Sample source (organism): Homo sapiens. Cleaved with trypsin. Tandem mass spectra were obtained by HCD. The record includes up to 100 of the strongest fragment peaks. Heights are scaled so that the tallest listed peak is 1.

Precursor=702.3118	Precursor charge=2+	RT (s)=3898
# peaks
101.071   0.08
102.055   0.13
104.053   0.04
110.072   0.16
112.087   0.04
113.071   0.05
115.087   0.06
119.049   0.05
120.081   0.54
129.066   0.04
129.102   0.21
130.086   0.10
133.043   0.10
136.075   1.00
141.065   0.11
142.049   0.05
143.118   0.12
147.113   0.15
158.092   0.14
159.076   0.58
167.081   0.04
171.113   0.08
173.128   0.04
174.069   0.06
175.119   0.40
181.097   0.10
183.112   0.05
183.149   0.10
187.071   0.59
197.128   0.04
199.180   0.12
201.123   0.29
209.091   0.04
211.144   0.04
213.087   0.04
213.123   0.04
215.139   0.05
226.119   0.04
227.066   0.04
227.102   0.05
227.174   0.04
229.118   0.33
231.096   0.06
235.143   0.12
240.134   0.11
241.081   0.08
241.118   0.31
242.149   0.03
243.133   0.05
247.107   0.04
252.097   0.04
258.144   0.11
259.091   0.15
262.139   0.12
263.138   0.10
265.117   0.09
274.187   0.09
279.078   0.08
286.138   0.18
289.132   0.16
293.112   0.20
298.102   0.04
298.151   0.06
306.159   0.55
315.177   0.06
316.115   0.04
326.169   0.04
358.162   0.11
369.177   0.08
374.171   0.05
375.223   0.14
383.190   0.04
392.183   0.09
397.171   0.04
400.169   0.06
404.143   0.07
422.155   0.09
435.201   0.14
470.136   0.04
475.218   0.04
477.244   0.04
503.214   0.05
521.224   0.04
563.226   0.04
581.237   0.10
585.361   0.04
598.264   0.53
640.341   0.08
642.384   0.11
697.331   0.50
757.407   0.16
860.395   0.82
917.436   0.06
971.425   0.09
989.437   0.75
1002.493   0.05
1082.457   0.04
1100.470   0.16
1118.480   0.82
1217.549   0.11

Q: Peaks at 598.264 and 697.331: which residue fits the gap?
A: The gap comes to 99.067. The residue that fits is valine (V), residue mass 99.068.

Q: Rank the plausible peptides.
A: N(+0.98)AVEEYVYEMR
Confidence in the match: very high
Other candidates: none in contention

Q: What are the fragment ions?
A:
m/z 102.055: imm. E
m/z 104.053: imm. M
m/z 112.087: imm. R-NH3
m/z 136.075: imm. Y
m/z 143.118: int AV-CO
m/z 158.092: y(1)-NH3
m/z 159.076: a(2)
m/z 171.113: int AV
m/z 175.119: y(1)
m/z 187.071: b(2)
m/z 201.123: int VE-CO
m/z 229.118: int VE
m/z 231.096: int EE-CO
m/z 235.143: int YV-CO
m/z 241.081: int EE-H2O
m/z 258.144: a(3)
m/z 259.091: int EE
m/z 263.138: int YV
m/z 265.117: int EY-CO
m/z 286.138: b(3)
m/z 289.132: y(2)-NH3
m/z 293.112: int EY
m/z 306.159: y(2)
m/z 358.162: int VEE
m/z 374.171: int EYV-H2O
m/z 392.183: int EYV
m/z 397.171: b(4)-H2O
m/z 404.143: int EEY-H2O
m/z 422.155: int EEY
m/z 435.201: y(3)
m/z 521.224: int VEEY
m/z 581.237: y(4)-NH3
m/z 598.264: y(4)
m/z 697.331: y(5)
m/z 860.395: y(6)
m/z 971.425: y(7)-H2O
m/z 989.437: y(7)
m/z 1100.470: y(8)-H2O
m/z 1118.480: y(8)
m/z 1217.549: y(9)

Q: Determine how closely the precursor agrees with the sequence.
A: theoretical_mz=702.3110; error=+1.1 ppm.

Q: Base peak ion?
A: m/z 136.075 = imm. Y; the immonium ion of tyrosine.

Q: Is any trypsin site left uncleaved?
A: No, none.